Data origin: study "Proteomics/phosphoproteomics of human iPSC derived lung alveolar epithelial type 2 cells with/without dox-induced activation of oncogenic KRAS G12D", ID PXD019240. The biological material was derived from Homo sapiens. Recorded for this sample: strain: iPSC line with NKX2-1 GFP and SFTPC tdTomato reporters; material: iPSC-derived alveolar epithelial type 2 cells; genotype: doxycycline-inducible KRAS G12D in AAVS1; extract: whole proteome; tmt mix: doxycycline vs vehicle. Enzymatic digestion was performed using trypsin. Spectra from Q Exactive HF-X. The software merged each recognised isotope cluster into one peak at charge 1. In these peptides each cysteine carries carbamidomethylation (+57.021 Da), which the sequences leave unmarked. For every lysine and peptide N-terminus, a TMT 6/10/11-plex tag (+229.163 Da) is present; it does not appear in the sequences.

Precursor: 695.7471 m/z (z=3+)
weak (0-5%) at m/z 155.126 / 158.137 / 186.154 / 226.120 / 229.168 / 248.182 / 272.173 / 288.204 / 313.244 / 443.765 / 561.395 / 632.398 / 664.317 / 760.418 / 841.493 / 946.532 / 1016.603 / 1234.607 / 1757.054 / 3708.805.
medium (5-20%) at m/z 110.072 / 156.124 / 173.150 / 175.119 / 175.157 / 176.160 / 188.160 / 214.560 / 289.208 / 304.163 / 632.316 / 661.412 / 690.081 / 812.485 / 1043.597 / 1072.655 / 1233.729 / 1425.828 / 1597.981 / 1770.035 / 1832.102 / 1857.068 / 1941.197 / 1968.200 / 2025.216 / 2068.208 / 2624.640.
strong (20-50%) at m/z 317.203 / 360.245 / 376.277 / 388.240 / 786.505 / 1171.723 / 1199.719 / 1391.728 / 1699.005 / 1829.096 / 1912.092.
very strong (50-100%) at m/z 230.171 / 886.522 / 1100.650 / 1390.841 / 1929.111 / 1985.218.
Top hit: SADKIPEPKEQR
Est. probability: 85%
Elemental formula: C83[13C]12H160N21[15N]3O27 | Calculated monoisotopic mass: 2084.2198 Da | Explained intensity: 26% | Backbone bonds with an ion: 4 of 11 | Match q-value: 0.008 | Protein match: Protein PRRC2C (PRRC2C, Q9Y520) | Position in protein: 2076-2087 | Organism: Homo sapiens | Stretches of unproven order: D3-E7, P8-Q11
Annotation: 175.119 [y(1)] | 230.171 [cleaved tag] | 289.208 [a(1)] | 317.203 [b(1)] | 360.245 [a(2)] | 388.240 [b(2)] | 443.765 [y(5) 2+] | 690.081 [precursor-NH3 3+] | 886.522 [y(5)] | 1199.719 [b(7)]